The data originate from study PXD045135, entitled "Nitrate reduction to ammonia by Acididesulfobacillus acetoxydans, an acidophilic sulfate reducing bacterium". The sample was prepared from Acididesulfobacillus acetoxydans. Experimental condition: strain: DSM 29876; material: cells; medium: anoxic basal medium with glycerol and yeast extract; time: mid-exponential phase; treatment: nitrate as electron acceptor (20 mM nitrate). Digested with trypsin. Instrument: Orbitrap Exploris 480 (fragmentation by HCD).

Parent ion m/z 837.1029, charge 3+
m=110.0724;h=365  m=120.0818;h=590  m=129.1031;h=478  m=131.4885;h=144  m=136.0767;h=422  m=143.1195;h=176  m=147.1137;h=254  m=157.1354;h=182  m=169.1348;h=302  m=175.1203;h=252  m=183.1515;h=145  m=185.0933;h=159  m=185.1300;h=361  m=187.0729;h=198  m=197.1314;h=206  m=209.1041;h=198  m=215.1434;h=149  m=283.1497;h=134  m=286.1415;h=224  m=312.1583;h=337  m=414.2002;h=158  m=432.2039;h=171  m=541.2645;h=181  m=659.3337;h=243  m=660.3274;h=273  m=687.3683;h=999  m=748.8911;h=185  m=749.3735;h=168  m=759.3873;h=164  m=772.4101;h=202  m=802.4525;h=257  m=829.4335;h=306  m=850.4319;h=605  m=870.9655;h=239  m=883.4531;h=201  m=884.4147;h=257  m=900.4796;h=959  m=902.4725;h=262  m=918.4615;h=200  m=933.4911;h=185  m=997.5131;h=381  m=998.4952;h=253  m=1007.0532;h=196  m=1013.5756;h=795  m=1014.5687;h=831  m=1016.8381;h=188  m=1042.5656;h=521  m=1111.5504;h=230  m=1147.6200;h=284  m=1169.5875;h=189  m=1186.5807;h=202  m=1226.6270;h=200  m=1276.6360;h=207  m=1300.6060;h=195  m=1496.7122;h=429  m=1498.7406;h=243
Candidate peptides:
1. HFFLNLGAIPVDTSFYPSDQIK (prob. 0.99)
Modifications: none | Elemental formula: C119H173N27O33 | Calculated monoisotopic mass: 2508.2689 Da | Precursor mass error: +7.2 ppm | Intensity explained: 53% | Bonds covered: 11 of 21 | Residues whose order the peaks leave open: H1-F3, L4-N5, P10-V11, D12-S14, P17-I21
Matched peaks:
y1+	147.11
y6+	687.37
y7+	850.43
y8+	997.51
y11+	1300.61
y13+	1496.71
b3+	432.20
b5+	659.33
b6+	772.41
b7+	829.43
b8+	900.48
b9+	1013.58
y1-H2O+	129.10
b3-H2O+	414.20
b8-NH3+	883.45
internal-AI-CO	157.14
internal-PS	185.09
internal-AI	185.13
internal-PVD	312.16
internal-PSDQI	541.26
immonium H	110.07
immonium F	120.08
immonium Y	136.08